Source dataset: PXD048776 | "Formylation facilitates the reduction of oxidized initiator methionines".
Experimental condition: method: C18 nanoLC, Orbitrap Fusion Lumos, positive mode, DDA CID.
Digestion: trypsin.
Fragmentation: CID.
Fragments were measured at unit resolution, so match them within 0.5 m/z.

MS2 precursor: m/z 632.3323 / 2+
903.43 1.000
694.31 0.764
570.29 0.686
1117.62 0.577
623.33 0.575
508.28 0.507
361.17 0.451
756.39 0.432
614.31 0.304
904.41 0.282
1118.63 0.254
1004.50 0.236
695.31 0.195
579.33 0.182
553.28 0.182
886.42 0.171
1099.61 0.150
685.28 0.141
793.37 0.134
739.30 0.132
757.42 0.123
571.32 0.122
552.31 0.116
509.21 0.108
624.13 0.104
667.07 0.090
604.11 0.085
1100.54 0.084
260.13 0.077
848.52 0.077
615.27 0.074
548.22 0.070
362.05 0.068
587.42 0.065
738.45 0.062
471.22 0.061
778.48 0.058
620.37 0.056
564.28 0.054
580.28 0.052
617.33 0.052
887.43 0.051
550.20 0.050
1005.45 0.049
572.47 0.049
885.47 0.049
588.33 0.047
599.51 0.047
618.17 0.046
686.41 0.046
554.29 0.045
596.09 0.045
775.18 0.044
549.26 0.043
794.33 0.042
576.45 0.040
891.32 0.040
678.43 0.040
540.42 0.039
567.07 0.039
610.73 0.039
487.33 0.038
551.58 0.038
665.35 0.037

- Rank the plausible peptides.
  VGNSLVDAFTLQ
How sure: very strong
Competing matches: none close

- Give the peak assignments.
  260.13 (y2); 361.17 (y3); 508.28 (y4); 579.33 (y5); 694.31 (y6); 793.37 (y7); 471.22 (b5); 570.29 (b6); 685.28 (b7); 756.39 (b8); 903.43 (b9); 1004.50 (b10); 1117.62 (b11); 552.31 (b6-H2O); 553.28 (b6-NH3); 738.45 (b8-H2O); 739.30 (b8-NH3); 885.47 (b9-H2O); 886.42 (b9-NH3); 1099.61 (b11-H2O); 623.33 (parent-H2O++); 362.05 (y3 isotope); 509.21 (y4 isotope); 554.29 (b6-NH3 isotope); 571.32 (b6 isotope); 580.28 (y5 isotope); 686.41 (b7 isotope); 695.31 (y6 isotope); 757.42 (b8 isotope); 794.33 (y7 isotope); 887.43 (b9-NH3 isotope); 904.41 (b9 isotope); 1005.45 (b10 isotope); 1118.63 (b11 isotope)

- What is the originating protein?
  Glucose-1-phosphatase (agp, P19926), residues 227 to 238.

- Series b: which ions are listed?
  b5, b6, b7, b8, b9, b10 and b11.

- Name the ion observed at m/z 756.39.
  Identity of m/z 756.39: b8 - the first 8 residues (VGNSLVDA), charge 1+.